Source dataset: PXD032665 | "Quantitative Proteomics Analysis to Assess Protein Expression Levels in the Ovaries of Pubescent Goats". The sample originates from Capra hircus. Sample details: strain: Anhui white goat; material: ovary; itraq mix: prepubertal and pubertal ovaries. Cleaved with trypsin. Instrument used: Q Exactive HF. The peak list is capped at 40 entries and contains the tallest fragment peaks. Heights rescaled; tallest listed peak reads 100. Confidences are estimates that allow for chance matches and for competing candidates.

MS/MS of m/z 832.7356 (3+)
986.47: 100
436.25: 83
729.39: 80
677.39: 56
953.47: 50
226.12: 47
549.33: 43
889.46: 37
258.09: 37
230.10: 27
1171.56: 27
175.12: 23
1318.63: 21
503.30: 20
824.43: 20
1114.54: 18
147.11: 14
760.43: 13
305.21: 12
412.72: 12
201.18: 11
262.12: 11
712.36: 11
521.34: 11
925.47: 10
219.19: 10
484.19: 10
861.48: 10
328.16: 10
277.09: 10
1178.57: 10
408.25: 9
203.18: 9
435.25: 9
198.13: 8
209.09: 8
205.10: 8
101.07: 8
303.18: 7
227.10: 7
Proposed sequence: [iTRAQ8plex]-MIQM[Oxidation]EPQFGGAPC[Carbamidomethyl]PETVQR
Posterior probability: 99%
Other contenders: n/a
Precursor error: -2.6 ppm
Share of listed intensity explained: 87%
Precursor neutral mass: 2495.185 Da
Marked peaks: y1 +R at 175.12, y2 +Q at 303.18, y4 +TV at 503.30, y6 +PE at 729.39, y8 +PC[Carbamidomethyl] at 986.47, y10 +GA at 1114.54, y11 +G at 1171.56, y12 +F at 1318.63, b1 +[iTRAQ8plex]-M at 436.25, b2 +I at 549.33, b3 +Q at 677.39, b4 +M[Oxidation] at 824.43, b5 +E at 953.47, b7 +PQ at 1178.57, y6-NH3 at 712.36, b4-CH4SO at 760.43, a1 at 408.25, a2 at 521.34, a5 at 925.47, internal-PQ-CO at 198.13, internal-FG at 205.10, internal-EP-H2O at 209.09, internal-PQ at 226.12, internal-EP at 227.10, internal-PC[Carbamidomethyl]-CO at 230.10, internal-PC[Carbamidomethyl] at 258.09, internal-FGG at 262.12, internal-M[Oxidation]E at 277.09, internal-PC[Carbamidomethyl]PE at 484.19, imm Q at 101.07, cleaved tag at 305.21